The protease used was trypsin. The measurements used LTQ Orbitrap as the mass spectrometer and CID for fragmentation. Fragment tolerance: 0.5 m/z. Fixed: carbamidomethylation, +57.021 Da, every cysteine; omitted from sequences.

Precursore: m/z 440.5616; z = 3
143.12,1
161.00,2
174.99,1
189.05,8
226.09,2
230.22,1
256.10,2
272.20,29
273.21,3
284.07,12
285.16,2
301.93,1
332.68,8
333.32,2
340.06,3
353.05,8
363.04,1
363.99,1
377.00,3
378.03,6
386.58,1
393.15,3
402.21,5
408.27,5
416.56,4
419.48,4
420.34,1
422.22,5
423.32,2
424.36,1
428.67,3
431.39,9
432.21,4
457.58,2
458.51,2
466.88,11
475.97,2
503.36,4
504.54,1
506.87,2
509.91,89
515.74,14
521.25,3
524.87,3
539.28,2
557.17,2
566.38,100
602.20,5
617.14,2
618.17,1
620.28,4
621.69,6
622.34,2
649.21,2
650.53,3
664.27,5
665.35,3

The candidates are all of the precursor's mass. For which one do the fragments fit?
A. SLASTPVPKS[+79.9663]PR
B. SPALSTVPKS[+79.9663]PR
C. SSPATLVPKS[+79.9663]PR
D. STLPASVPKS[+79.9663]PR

The answer is D. Count of matched b and y ions: 8 for A, 10 for B, 8 for C and 12 for D.

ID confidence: 99%
Peak annotations: 566.38 = y10(2+) or y5-98, 509.91 = y9(2+), 272.20 = y2, 515.74 = b10-18(2+), 189.05 = b2, 664.27 = y5, 475.97 = b10-98(2+)